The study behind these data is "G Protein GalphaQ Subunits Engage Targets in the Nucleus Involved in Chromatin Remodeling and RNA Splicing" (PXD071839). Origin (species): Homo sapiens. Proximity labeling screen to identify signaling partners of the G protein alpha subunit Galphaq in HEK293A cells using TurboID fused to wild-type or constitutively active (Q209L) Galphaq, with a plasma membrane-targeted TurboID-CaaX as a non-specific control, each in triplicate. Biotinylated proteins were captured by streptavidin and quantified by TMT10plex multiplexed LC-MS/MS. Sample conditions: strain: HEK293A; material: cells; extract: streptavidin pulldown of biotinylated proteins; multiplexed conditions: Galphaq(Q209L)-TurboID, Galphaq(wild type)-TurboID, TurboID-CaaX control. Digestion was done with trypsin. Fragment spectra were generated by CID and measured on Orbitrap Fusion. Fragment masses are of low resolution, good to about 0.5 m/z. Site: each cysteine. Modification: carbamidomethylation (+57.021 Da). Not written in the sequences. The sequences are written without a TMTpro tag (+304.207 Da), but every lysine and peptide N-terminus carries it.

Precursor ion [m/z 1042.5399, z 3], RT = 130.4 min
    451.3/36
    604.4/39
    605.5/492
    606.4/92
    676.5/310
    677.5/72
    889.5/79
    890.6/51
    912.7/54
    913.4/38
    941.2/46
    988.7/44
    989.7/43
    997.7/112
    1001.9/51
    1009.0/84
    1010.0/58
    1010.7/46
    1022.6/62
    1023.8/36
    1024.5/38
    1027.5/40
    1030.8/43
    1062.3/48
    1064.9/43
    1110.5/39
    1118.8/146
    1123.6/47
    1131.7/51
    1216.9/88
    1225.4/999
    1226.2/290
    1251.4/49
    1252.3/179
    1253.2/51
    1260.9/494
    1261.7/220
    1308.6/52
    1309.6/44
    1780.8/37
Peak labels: 451.3 -> y(1)+, 605.5 -> y(3)+, 676.5 -> y(4)+, 889.5 -> y(6)+, 1131.7 -> y(8)+, 1216.9 -> y(21)++, 1022.6 -> b(6)+, 1123.6 -> b(7)+, 1308.6 -> b(9)+, 1780.8 -> b(14)+, 997.7 -> b(16)++, 1118.8 -> b(18)++, 1225.4 -> b(20)++, 1260.9 -> b(21)++, 1252.3 -> b(21)-H2O++, 606.4 -> y(3)+ isotope, 677.5 -> y(4)+ isotope, 890.6 -> y(6)+ isotope
Matches:
* EEMSQLTGQNSGDVN[Deamidated]VEINVAPGK (0.60)
* EEMSQLTGQNSGDVNVEINVAPGK as its M+1 isotope (0.10)
* EEMSQLTGQN[Deamidated]SGDVNVEINVAPGK (0.10)
* another sequence or form (0.20)
Observed mass: 3124.598 Da